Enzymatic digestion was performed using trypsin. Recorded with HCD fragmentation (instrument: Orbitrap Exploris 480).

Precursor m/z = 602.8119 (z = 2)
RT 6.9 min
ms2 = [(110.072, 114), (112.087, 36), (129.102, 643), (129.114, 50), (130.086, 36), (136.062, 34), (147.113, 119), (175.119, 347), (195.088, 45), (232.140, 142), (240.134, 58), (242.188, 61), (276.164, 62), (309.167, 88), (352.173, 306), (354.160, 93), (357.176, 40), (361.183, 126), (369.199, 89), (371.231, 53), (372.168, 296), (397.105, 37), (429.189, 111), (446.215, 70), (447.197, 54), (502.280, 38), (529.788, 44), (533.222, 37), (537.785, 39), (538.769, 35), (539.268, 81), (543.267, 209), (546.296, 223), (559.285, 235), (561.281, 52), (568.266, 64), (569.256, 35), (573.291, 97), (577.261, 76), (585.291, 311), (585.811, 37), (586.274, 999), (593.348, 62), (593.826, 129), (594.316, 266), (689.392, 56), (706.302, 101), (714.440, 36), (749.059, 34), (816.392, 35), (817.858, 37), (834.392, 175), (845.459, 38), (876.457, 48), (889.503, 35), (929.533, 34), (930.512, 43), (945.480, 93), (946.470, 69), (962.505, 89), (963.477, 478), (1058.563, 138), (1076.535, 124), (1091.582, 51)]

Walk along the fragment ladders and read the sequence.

Precursor at m/z 602.8119 and 2+, hence neutral mass 1203.609 Da.

Here is the y series, read from the C-terminus and starting from water plus a proton (19.018):
y1 175.119: +156.101 = R
y2 232.140: +57.021 = G
y3 361.183: +129.043 = E
y5 577.261: +216.078 = a gap that fits C + L/I, or D + T, or E + S (order open)
y6 706.302: +129.041 = E
y7 834.392: +128.090 = K
y9 1076.535: +242.143 = a gap that fits E + L/I, or K + N (order open)
Beyond the last y ion, up to the whole peptide (MH+): 128.08 = K

The b series is read from the N-terminus and starts from a proton (1.007):
b2 242.188: +241.181 = a gap that fits K + L/I (order open)
b3 371.231: +129.043 = E

Joining the ladders at b 242.188 and y 1076.535: 113.10 = L/I

Together the steps give KLEKE<gap 216.078>EGR, with each open stretch written as its mass. L is written for L/I.

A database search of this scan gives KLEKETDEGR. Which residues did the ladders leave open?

TD accounts for the 216.078 gap (calc. 216.075).
Peptide mass: 1203.610 Da (calculated).

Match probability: 99%
Fragment ions: 175.119 -> y1 | 834.392 -> y7 | 232.140 -> y2 | 361.183 -> y3 | 1076.535 -> y9 | 706.302 -> y6 | 577.261 -> y5 | 242.188 -> b2 | 371.231 -> b3 | 129.114 -> R immonium | 112.087 -> R-NH3 immonium | 538.769 -> y9(2+) | 816.392 -> y7-H2O